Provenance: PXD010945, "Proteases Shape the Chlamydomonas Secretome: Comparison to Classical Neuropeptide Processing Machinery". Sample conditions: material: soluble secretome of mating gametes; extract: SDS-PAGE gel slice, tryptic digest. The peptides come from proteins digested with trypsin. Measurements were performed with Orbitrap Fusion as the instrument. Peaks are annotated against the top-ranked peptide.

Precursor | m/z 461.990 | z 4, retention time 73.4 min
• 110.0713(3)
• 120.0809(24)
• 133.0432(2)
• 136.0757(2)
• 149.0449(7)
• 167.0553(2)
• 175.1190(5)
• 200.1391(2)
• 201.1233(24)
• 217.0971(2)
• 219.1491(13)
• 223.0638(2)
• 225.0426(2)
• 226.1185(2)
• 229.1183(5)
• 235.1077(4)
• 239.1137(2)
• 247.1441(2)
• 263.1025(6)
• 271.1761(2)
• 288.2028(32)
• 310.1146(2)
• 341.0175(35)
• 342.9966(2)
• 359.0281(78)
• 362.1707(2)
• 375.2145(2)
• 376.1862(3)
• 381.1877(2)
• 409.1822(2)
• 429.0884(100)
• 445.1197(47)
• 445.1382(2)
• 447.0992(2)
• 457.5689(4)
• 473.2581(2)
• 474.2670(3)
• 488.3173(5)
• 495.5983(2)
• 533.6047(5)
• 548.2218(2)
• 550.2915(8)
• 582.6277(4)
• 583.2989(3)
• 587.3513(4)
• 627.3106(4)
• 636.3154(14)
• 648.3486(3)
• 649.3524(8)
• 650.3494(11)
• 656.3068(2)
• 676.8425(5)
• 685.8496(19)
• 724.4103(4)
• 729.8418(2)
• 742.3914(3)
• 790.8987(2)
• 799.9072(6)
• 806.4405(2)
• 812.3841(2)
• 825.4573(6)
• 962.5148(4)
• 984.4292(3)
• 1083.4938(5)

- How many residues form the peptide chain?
  Its length is 16 residues.

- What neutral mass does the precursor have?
  Neutral mass: 1843.931 Da; formula: (m/z − 1.00728) × 4.

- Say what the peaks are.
    175.1190 y1 +R
  288.2028 y2 +L
  474.2670 y4 +AD
  587.3513 y5 +L
  724.4103 y6 +H
  825.4573 y7 +T
  962.5148 y8 +H
  550.2915 y9^2 +H
  636.3154 y11^2 +GD
  685.8496 y12^2 +V
  457.5689 y12^3
  742.3914 y13^2 +I
  799.9072 y14^2 +D
  533.6047 y14^3
  582.6277 y15^3 +F
  247.1441 b2 +VF
  362.1707 b3 +D
  271.1761 y2-NH3
  627.3106 y11-H2O^2
  676.8425 y12-H2O^2
  790.8987 y14-H2O^2
  219.1491 a2
  310.1146 int. GDH
  376.1862 int. FDI
  409.1822 int. VGDH
  110.0713 H immonium
  120.0809 F immonium

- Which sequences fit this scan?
  VFDIVGDHHTHLADLR
Confidence: very strong, 99%
Not ruled out: none

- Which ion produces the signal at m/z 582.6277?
  m/z 582.6277 is assigned as y15^3, that is, the last 15 residues (FDIVGDHHTHLADLR), charge 3+.